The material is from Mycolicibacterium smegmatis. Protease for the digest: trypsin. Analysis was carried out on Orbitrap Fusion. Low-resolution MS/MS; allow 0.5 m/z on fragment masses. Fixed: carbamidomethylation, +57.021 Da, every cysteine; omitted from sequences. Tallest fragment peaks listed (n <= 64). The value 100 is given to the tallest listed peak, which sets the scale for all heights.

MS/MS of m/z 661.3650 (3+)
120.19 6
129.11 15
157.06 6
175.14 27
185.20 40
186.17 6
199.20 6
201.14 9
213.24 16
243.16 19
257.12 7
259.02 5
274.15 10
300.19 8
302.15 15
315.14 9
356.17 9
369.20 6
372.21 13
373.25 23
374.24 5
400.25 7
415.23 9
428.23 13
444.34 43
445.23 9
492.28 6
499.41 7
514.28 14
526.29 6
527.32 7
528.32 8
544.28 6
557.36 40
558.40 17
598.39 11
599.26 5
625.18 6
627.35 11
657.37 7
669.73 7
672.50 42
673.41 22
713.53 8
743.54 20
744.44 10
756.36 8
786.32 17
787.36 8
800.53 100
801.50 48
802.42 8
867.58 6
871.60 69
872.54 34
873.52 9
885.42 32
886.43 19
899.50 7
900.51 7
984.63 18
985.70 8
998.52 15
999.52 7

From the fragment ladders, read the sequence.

Precursor m/z 661.3650 at 3+ works out to 1981.073 Da neutral mass.

y ladder (C-terminus first), start = water + proton (19.018):
y1 175.14: +156.12 = R
y2 274.15: +99.01 = V
y3 373.25: +99.10 = V
y4 444.34: +71.09 = A
y5 557.36: +113.02 = L/I
y6 672.50: +115.14 = D
y7 743.54: +71.04 = A
y8 800.53: +56.99 = G
y9 871.60: +71.07 = A
y10 984.63: +113.03 = L/I
Step from the last y ion to MH+: 997.45 = a gap, left open

b series read N-terminus first; origin at a proton (1.007):
b2 213.24: +212.23 = a gap that could be D + P, or L/I + V
b(n) 514.28: +301.04 = a gap that could be D + W
b(n) 627.35: +113.07 = L/I
b(n) 756.36: +129.01 = E
b(n) 885.42: +129.06 = E
b(n) 998.52: +113.10 = L/I

What the steps support is [212.23][301.04]LEELLAGADLAVVR; they leave the rest open. Any L could be I.

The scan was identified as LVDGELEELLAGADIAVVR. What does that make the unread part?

- LV: calculated 212.152, observed 212.23
- DGE: calculated 301.091, observed 301.04
Peptide mass: 1981.073 Da (calculated).

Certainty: secure
Peak labels:
y1: 175.14
y2: 274.15
y3: 373.25
y4: 444.34
y5: 557.36
y6: 672.50
y7: 743.54
y7^2: 372.21
y8: 800.53
y9: 871.60
y10: 984.63
b2: 213.24
b5: 514.28
b6: 627.35
b7: 756.36
b8: 885.42
b9: 998.52
b14^2: 713.53
y1-H2O: 157.06
y2-NH3: 257.12
a2: 185.20
a3: 300.19
y3 M+1: 374.24
y4 M+1: 445.23
y5 M+1: 558.40
y6 M+1: 673.41
y7 M+1: 744.44
y8 M+1: 801.50
y9 M+1: 872.54
b8 M+1: 886.43
y10 M+1: 985.70
b9 M+1: 999.52